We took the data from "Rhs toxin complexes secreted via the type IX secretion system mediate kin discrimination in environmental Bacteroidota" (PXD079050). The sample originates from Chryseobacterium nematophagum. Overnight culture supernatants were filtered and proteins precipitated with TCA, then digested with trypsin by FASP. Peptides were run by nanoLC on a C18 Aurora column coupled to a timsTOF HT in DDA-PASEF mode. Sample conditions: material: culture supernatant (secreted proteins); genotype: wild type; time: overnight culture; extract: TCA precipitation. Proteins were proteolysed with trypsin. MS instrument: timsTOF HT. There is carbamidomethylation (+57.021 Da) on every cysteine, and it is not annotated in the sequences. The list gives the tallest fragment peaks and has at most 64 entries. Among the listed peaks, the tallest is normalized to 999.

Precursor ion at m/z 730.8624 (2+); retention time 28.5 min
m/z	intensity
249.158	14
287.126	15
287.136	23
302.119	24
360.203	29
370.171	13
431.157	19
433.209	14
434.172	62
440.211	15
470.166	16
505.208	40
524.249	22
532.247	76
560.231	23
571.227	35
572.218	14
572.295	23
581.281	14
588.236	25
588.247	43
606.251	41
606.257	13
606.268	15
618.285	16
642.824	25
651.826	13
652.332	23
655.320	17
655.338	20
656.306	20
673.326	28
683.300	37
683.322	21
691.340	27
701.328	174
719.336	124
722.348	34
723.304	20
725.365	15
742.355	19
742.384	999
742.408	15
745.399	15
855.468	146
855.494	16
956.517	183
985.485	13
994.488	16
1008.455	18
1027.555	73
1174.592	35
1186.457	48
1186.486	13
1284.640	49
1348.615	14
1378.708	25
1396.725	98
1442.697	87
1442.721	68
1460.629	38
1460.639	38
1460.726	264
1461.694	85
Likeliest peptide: TGQM[+15.9949]ATIPIGDQGR
How sure: 99%
Mods: oxidation on M4
Molecular formula: C59H101N19O22S
Monoisotopic mass: 1459.7089 Da
Intensity explained: 68%
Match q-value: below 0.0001
Order taken from the database: T1-G2, P8-I9, G10-D11, Q12-R14
Interpreted peaks:
ion	m/z
b3	287.14
y3	360.20
b4-CH4SO	370.17
M[+15.9949]ATI internal	433.21
b4	434.17
b5	505.21
y5	532.25
b6-H2O	588.25
b6	606.26
y12-H2O²⁺	642.82
y12²⁺	651.83
b7-CH4SO	655.34
b7-H2O	701.33
b7	719.34
parent-NH3²⁺	722.35
y7-NH3	725.37
y7	742.38
y8	855.47
y9	956.52
y10	1027.56
y11	1174.59
y12-H2O	1284.64
parent	1460.73